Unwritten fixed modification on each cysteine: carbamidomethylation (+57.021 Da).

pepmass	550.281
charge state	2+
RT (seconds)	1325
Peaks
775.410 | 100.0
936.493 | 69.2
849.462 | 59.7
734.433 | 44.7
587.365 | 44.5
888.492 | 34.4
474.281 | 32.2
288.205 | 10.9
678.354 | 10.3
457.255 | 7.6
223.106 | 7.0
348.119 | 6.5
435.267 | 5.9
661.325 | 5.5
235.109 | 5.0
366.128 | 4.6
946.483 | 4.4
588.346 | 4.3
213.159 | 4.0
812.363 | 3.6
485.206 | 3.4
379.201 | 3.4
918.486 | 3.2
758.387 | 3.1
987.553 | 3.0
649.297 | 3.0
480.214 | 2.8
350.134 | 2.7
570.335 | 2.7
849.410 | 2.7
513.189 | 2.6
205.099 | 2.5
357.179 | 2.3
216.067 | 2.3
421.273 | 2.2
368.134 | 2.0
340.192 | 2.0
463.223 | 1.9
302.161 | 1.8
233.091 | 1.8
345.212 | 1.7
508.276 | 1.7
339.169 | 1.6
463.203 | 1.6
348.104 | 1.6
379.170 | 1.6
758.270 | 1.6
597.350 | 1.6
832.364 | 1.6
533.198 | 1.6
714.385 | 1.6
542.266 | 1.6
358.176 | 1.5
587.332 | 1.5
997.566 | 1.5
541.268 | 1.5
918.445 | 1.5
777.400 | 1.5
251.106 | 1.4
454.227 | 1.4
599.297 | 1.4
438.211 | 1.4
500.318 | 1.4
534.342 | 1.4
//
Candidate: YSDFLWLR
Certainty: 99%
Mods: none; Chemical formula: C54H74N12O13; Monoisotopic mass: 1098.5498 Da; Share of listed intensity explained: 56%; Backbone bonds with an ion: 6 of 7; Taxon: Saccharomyces cerevisiae; Observed mass: 1098.547 Da
Peak identities: 288.205 -> y2, 474.281 -> y3, 587.365 -> y4, 734.433 -> y5, 849.462 -> y6, 936.493 -> y7, 251.106 -> b2, 366.128 -> b3, 513.189 -> b4, 812.363 -> b6, 457.255 -> y3-NH3, 570.335 -> y4-NH3, 918.486 -> y7-H2O, 233.091 -> b2-H2O, 348.119 -> b3-H2O, 223.106 -> a2, 485.206 -> a4, 541.268 -> precursor-H2O++, 350.134 -> internal SDF

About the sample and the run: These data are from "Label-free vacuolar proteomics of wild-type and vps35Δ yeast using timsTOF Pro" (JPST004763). Species: Saccharomyces cerevisiae. Experimental condition: strain: BY4741; material: isolated vacuoles; genotype: vps35 deletion; time: stationary phase. Digested with trypsin. Instrument: timsTOF Pro.